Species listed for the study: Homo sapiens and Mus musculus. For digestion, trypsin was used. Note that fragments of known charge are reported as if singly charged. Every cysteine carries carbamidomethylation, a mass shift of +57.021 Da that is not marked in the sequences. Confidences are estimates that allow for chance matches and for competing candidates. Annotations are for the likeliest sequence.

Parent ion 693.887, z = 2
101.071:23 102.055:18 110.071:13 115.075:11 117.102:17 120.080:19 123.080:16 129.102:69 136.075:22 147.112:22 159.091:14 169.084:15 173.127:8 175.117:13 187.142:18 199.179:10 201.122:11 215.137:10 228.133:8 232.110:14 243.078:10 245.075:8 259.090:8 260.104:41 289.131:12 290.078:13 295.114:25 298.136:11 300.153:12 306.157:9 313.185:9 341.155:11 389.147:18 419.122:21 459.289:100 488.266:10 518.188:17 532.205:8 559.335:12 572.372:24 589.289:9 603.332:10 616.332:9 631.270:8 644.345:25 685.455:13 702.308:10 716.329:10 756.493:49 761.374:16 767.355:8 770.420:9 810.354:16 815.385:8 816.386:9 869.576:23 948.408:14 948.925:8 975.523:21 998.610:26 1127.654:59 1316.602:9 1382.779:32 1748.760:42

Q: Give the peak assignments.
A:
* 102.055 = immonium E
* 129.102 = y1-H2O
* 147.112 = y1
* 232.110 = a2
* 260.104 = b2
* 313.185 = int PSK
* 389.147 = b3
* 419.122 = int CEE
* 459.289 = y4
* 518.188 = b4
* 532.205 = int CEEI
* 572.372 = y5
* 631.270 = b5
* 644.345 = y11^2+
* 685.455 = y6
* 702.308 = b6
* 756.493 = y7
* 815.385 = b7
* 816.386 = b7 isotope
* 869.576 = y8
* 998.610 = y9
* 1127.654 = y10

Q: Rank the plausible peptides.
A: VCEEIAIIPSKK 99%

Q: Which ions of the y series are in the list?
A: y1, y4, y5, y6, y7, y8, y9, y10 and y11.

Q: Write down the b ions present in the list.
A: b2, b3, b4, b5, b6 and b7.